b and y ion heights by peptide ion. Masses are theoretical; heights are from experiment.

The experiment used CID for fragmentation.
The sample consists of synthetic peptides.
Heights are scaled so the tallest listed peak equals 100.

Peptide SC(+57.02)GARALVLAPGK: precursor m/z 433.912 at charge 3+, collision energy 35
[147.113,1%] <y1>
[151.097,1%] <y3^2>
[186.616,1%] <y4^2>
[204.134,1%] <y2>
[243.158,3%] <y5^2>
[248.070,18%] <b2>
[266.618,1%] <b5^2>
[292.692,5%] <y6^2>
[301.187,9%] <y3>
[302.137,2%] <b6^2>
[305.091,1%] <b3>
[358.679,12%] <b7^2>
[372.224,14%] <y4>
[384.753,2%] <y8^2>
[408.213,20%] <b8^2>
[462.803,2%] <y9^2>
[464.755,5%] <b9^2>
[485.308,21%] <y5>
[498.322,6%] <y10^2>
[500.274,2%] <b10^2>
[526.832,100%] <y11^2>
[532.230,1%] <b5>
[548.800,1%] <b11^2>
[577.311,1%] <b12^2>
[584.377,18%] <y6>
[603.267,1%] <b6>
[606.848,8%] <y12^2>
[697.461,2%] <y7>
[716.351,6%] <b7>
[768.498,1%] <y8>
[815.419,5%] <b8>
[924.599,1%] <y9>
[928.503,1%] <b9>
[999.540,1%] <b10>

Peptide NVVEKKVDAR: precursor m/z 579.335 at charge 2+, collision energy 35
[175.119,3%] <y1>
[214.119,8%] <b2>
[246.156,100%] <y2>
[285.666,1%] <b5^2>
[313.187,5%] <b3>
[358.724,3%] <y6^2>
[361.183,3%] <y3>
[423.246,1%] <y7^2>
[442.230,7%] <b4>
[460.251,7%] <y4>
[472.780,33%] <y8^2>
[570.325,27%] <b5>
[588.346,19%] <y5>

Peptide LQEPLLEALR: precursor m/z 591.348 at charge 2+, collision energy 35
[175.119,1%] <y1>
[242.150,29%] <b2>
[288.203,2%] <y2>
[357.729,1%] <y6^2>
[359.240,8%] <y3>
[371.193,32%] <b3>
[406.255,2%] <y7^2>
[468.245,1%] <b4>
[470.777,5%] <y8^2>
[488.283,12%] <y4>
[534.806,7%] <y9^2>
[581.329,3%] <b5>
[601.367,5%] <y5>
[694.413,7%] <b6>
[714.451,2%] <y6>
[811.504,100%] <y7>
[823.456,4%] <b7>
[894.493,2%] <b8>
[940.546,92%] <y8>
[1007.577,3%] <b9>
[1068.605,1%] <y9>

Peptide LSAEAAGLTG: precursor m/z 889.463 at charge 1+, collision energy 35
[272.160,1%] <b3>
[347.193,1%] <y4>
[401.203,2%] <b4>
[418.230,2%] <y5>
[472.240,7%] <b5>
[489.267,5%] <y6>
[543.277,13%] <b6>
[600.299,20%] <b7>
[618.309,3%] <y7>
[689.346,6%] <y8>
[713.383,76%] <b8>
[776.378,1%] <y9>
[814.430,100%] <b9>

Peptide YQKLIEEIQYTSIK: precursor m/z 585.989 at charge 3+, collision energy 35
[260.197,2%] <y2>
[267.158,1%] <b4^2>
[292.129,8%] <b2>
[306.174,3%] <y5^2>
[323.700,2%] <b5^2>
[347.229,9%] <y3>
[370.203,11%] <y6^2>
[388.221,8%] <b6^2>
[420.224,5%] <b3>
[426.745,20%] <y7^2>
[448.277,20%] <y4>
[452.742,19%] <b7^2>
[491.266,5%] <y8^2>
[509.284,30%] <b8^2>
[533.308,8%] <b4>
[555.787,14%] <y9^2>
[573.314,56%] <b9^2>
[611.340,65%] <y5>
[612.330,19%] <y10^2>
[646.392,14%] <b5>
[654.845,7%] <b10^2>
[705.369,8%] <b11^2>
[732.919,57%] <y12^2>
[739.398,100%] <y6>
[748.885,7%] <b12^2>
[775.435,11%] <b6>
[796.948,9%] <y13^2>
[805.427,5%] <b13^2>
[852.483,15%] <y7>
[904.477,29%] <b7>
[981.525,7%] <y8>
[1017.562,8%] <b8>
[1110.568,1%] <y9>
[1145.620,2%] <b9>

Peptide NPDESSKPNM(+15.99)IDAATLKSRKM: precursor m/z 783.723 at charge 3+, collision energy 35
[278.153,1%] <y2>
[325.194,1%] <y5^2>
[327.130,1%] <b3>
[381.736,1%] <y6^2>
[428.196,1%] <b8^2>
[432.260,2%] <y7^2>
[434.254,1%] <y3>
[456.173,4%] <b4>
[467.779,1%] <y8^2>
[485.217,1%] <b9^2>
[503.297,10%] <y9^2>
[521.286,13%] <y4>
[543.205,2%] <b5>
[558.735,1%] <b10^2>
[560.811,2%] <y10^2>
[615.277,1%] <b11^2>
[617.353,2%] <y11^2>
[630.237,4%] <b6>
[649.381,11%] <y5>
[672.790,2%] <b12^2>
[690.871,8%] <y12^2>
[708.309,3%] <b13^2>
[743.828,4%] <b14^2>
[747.892,3%] <y13^2>
[758.332,6%] <b7>
[762.465,100%] <y6>
[796.418,19%] <y14^2>
[850.893,2%] <b16^2>
[855.384,1%] <b8>
[860.466,7%] <y15^2>
[863.513,7%] <y7>
[903.982,9%] <y16^2>
[914.941,1%] <b17^2>
[934.550,5%] <y8>
[947.498,14%] <y17^2>
[958.457,1%] <b18^2>
[969.427,1%] <b9>
[1005.587,4%] <y9>
[1012.019,9%] <y18^2>
[1036.507,3%] <b19^2>
[1069.533,8%] <y19^2>
[1100.555,1%] <b20^2>
[1116.463,2%] <b10>
[1118.059,1%] <y20^2>
[1120.614,3%] <y10>
[1229.547,1%] <b11>
[1233.698,1%] <y11>
[1344.574,2%] <b12>
[1415.611,1%] <b13>
[1486.648,1%] <b14>
[1494.777,1%] <y13>
[1587.696,1%] <b15>
[1591.829,1%] <y14>

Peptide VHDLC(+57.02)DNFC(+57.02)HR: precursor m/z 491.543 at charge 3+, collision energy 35
[175.119,3%] <y1>
[233.126,1%] <b4^2>
[237.135,19%] <b2>
[310.142,5%] <y4^2>
[312.178,4%] <y2>
[313.142,1%] <b5^2>
[352.162,4%] <b3>
[367.164,25%] <y5^2>
[370.655,1%] <b6^2>
[424.677,1%] <y6^2>
[427.677,3%] <b7^2>
[465.246,5%] <b4>
[472.209,20%] <y3>
[501.211,2%] <b8^2>
[504.692,5%] <y7^2>
[561.234,13%] <y8^2>
[581.226,2%] <b9^2>
[618.748,100%] <y9^2>
[625.276,3%] <b5>
[649.756,3%] <b10^2>
[687.277,11%] <y10^2>
[733.320,4%] <y5>
[740.303,12%] <b6>
[848.347,1%] <y6>
[854.346,5%] <b7>
[1001.415,1%] <b8>
[1008.377,1%] <y7>
[1121.462,1%] <y8>
[1161.445,1%] <b9>

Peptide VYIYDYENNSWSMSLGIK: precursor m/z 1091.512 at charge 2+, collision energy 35
[317.218,4%] <y3>
[376.223,4%] <b3>
[430.302,2%] <y4>
[504.763,1%] <y9^2>
[517.334,30%] <y5>
[539.286,5%] <b4>
[648.375,19%] <y6>
[654.313,13%] <b5>
[735.407,56%] <y7>
[817.377,10%] <b6>
[822.372,3%] <y14^2>
[903.904,55%] <y15^2>
[921.486,38%] <y8>
[946.419,33%] <b7>
[960.446,31%] <y16^2>
[1008.518,28%] <y9>
[1060.462,100%] <b8>
[1122.561,22%] <y10>
[1174.505,21%] <b9>
[1236.604,44%] <y11>
[1261.537,16%] <b10>
[1365.647,33%] <y12>
[1447.616,19%] <b11>
[1528.710,22%] <y13>
[1534.649,8%] <b12>
[1643.737,13%] <y14>
[1665.689,16%] <b13>
[1752.721,3%] <b14>
[1806.800,14%] <y15>
[1865.805,9%] <b15>
[1919.884,2%] <y16>
[1922.827,1%] <b16>

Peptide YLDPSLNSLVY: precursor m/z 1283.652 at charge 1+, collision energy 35
[392.182,1%] <b3>
[394.234,1%] <y3>
[481.266,1%] <y4>
[489.234,1%] <b4>
[576.266,2%] <b5>
[595.309,3%] <y5>
[689.350,8%] <b6>
[708.393,2%] <y6>
[795.425,1%] <y7>
[803.393,9%] <b7>
[890.425,9%] <b8>
[892.477,24%] <y8>
[1003.509,53%] <b9>
[1007.504,8%] <y9>
[1102.578,100%] <b10>
[1120.589,1%] <y10>

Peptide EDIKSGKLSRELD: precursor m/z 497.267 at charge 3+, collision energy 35
[134.045,1%] <y1>
[245.077,12%] <b2>
[247.129,7%] <y2>
[287.148,2%] <b5^2>
[310.156,2%] <y5^2>
[315.658,2%] <b6^2>
[358.161,7%] <b3>
[366.698,93%] <y6^2>
[376.171,3%] <y3>
[430.745,49%] <y7^2>
[436.248,11%] <b8^2>
[459.256,31%] <y8^2>
[502.772,38%] <y9^2>
[532.273,14%] <y4>
[557.814,8%] <b10^2>
[566.820,61%] <y10^2>
[573.288,3%] <b5>
[619.305,100%] <y5>
[622.336,11%] <b11^2>
[623.362,82%] <y11^2>
[630.309,8%] <b6>
[678.878,28%] <b12^2>
[680.875,16%] <y12^2>
[732.389,63%] <y6>
[758.404,15%] <b7>
[860.484,7%] <y7>
[871.488,3%] <b8>
[917.505,1%] <y8>
[1004.537,3%] <y9>

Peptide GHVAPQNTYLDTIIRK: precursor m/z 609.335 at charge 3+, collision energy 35
[183.100,1%] <b4^2>
[195.088,14%] <b2>
[208.653,1%] <y3^2>
[265.195,1%] <y4^2>
[294.156,17%] <b3>
[295.656,1%] <b6^2>
[303.214,1%] <y2>
[315.719,6%] <y5^2>
[352.677,1%] <b7^2>
[365.193,9%] <b4>
[373.232,2%] <y6^2>
[403.201,4%] <b8^2>
[416.298,6%] <y3>
[429.774,5%] <y7^2>
[462.246,3%] <b5>
[484.733,2%] <b9^2>
[511.306,5%] <y8^2>
[529.382,6%] <y4>
[541.275,6%] <b10^2>
[561.830,6%] <y9^2>
[590.305,13%] <b6>
[598.788,7%] <b11^2>
[618.851,2%] <y10^2>
[630.430,8%] <y5>
[649.312,2%] <b12^2>
[682.880,3%] <y11^2>
[704.347,3%] <b7>
[731.407,68%] <y12^2>
[745.457,14%] <y6>
[762.396,2%] <b14^2>
[766.925,97%] <y13^2>
[805.395,4%] <b8>
[816.459,100%] <y14^2>
[840.447,11%] <b15^2>
[858.541,13%] <y7>
[884.989,1%] <y15^2>
[968.458,3%] <b9>
[1021.604,3%] <y8>
[1081.542,1%] <b10>
[1122.652,1%] <y9>
[1196.569,2%] <b11>
[1236.695,1%] <y10>
[1297.617,1%] <b12>

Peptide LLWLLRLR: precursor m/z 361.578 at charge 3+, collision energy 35
[175.119,3%] <y1>
[222.656,1%] <y3^2>
[227.175,100%] <b2>
[279.198,9%] <y4^2>
[288.203,2%] <y2>
[335.740,25%] <y5^2>
[398.266,3%] <b6^2>
[413.255,4%] <b3>
[444.304,1%] <y3>
[454.808,1%] <b7^2>
[526.339,1%] <b4>
[557.388,1%] <y4>
[639.423,1%] <b5>
[670.472,1%] <y5>
[795.524,1%] <b6>

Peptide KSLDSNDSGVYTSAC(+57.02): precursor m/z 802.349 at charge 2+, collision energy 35
[216.134,1%] <b2>
[250.086,10%] <y2>
[329.218,1%] <b3>
[337.118,15%] <y3>
[380.677,1%] <b7^2>
[424.193,1%] <b8^2>
[438.165,19%] <y4>
[444.245,5%] <b4>
[502.238,1%] <b10^2>
[531.277,2%] <b5>
[601.229,57%] <y5>
[634.294,5%] <b12^2>
[645.320,5%] <b6>
[677.810,4%] <b13^2>
[700.297,4%] <y6>
[713.328,11%] <b14^2>
[757.319,8%] <y7>
[760.347,14%] <b7>
[844.351,10%] <y8>
[847.379,11%] <b8>
[904.401,6%] <b9>
[959.378,4%] <y9>
[1003.469,100%] <b10>
[1073.420,3%] <y10>
[1160.452,5%] <y11>
[1166.532,54%] <b11>
[1267.580,40%] <b12>
[1275.479,3%] <y12>
[1354.612,24%] <b13>
[1388.563,1%] <y13>
[1425.649,40%] <b14>
[1475.595,1%] <y14>